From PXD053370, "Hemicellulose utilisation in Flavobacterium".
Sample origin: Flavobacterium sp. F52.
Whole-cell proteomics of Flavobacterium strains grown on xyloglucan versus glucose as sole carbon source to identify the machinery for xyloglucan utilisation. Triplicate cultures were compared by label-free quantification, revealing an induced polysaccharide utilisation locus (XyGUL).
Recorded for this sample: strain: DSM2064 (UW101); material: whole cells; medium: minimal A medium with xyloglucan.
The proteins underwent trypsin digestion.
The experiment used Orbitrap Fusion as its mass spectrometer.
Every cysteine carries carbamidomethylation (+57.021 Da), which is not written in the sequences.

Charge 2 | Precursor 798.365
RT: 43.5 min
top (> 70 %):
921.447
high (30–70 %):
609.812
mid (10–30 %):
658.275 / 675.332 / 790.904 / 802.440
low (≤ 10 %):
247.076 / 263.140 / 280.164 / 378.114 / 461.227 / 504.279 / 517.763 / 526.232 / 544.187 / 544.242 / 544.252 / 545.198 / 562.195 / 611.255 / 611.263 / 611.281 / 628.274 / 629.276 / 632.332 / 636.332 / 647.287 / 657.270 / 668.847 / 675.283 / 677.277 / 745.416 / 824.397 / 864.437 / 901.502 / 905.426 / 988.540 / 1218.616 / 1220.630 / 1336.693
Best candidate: MDMPSIPGMDNLFK
Match probability: 90%
Not ruled out: none
Modified residues: none
Chemical formula: C69H110N16O21S3
Theoretical neutral mass: 1594.7194 Da
Matched intensity: 64%
Bond coverage: 6 of 13
Neutral mass: 1594.715 Da
Stretches of unproven order: M1-D2, P4-S5, G8-M9, D10-K14
Peak assignments: 247.076 b2, 378.114 b3, 461.227 y8++, 504.279 y4-NH3, 517.763 y9++, 544.187 b5-H2O, 562.195 b5, 609.812 y11++, 628.274 internal-PGMDNL, 636.332 y5, 647.287 a6, 657.270 b6-H2O, 675.283 b6, 675.332 y12++, 824.397 y7, 921.447 y8, 1218.616 y11